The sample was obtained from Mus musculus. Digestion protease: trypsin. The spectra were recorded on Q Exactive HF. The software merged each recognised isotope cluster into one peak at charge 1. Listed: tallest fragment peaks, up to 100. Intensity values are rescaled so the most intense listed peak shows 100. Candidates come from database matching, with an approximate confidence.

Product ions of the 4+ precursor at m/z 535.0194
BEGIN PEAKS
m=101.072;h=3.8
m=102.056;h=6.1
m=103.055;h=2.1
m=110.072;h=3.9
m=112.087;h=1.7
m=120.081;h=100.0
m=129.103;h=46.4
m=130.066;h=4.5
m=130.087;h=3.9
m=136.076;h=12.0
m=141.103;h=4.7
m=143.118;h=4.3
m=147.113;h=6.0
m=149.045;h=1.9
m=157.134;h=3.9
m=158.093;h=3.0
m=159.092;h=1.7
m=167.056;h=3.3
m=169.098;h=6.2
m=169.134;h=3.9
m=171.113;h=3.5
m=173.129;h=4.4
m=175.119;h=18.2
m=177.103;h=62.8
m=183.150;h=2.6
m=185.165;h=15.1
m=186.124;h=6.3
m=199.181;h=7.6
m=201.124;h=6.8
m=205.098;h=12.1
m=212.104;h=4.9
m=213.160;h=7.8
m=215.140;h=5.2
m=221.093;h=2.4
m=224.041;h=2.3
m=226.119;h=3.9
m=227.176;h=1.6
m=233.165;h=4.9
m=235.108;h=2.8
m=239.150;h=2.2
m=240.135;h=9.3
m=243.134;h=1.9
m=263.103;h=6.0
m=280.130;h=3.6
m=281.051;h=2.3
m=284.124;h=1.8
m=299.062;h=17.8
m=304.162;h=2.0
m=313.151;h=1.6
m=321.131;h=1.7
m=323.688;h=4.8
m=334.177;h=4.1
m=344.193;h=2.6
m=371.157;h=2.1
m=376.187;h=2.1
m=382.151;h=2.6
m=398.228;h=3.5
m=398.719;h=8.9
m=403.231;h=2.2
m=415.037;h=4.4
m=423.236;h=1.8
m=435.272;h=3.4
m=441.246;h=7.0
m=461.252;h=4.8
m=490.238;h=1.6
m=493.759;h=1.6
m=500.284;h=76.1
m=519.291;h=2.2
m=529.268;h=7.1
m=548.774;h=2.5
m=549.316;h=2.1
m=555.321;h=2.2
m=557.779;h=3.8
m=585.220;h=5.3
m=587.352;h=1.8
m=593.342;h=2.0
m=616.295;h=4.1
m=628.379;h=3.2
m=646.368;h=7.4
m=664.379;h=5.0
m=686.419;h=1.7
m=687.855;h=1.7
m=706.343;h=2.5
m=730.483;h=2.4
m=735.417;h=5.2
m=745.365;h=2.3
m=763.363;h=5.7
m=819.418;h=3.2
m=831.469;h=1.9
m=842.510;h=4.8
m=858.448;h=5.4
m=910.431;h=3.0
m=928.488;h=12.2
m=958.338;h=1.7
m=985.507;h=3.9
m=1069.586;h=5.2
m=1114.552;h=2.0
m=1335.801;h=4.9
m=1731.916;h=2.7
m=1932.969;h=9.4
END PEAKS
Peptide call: GFSDKLDFLEGD[+57.0215]QKPVER - 45%; else GFSDKLDFLE[+57.0215]GDQKPVER - 25%
Same sequence; the site is what is uncertain.
Annotation, assuming the first: {"imm. Q": 101.07, "imm. E": 102.06, "imm. R-NH3": 112.09, "imm. F": 120.08, "y1-NH3": 158.09, "y1": 175.12, "a2": 177.10, "b2": 205.10, "internal-LE-CO": 215.14, "internal-FS": 235.11, "internal-LE": 243.13, "internal-DF": 263.10, "y2": 304.16, "internal-LDF": 376.19, "y3": 403.23, "y4": 500.28, "y9-H2O++": 548.77, "y9++": 557.78, "y5": 628.38, "y11++": 687.86, "y12++": 745.37, "b7": 763.36, "b8": 910.43, "y7": 928.49, "y8": 985.51, "y9": 1114.55, "y16": 1932.97}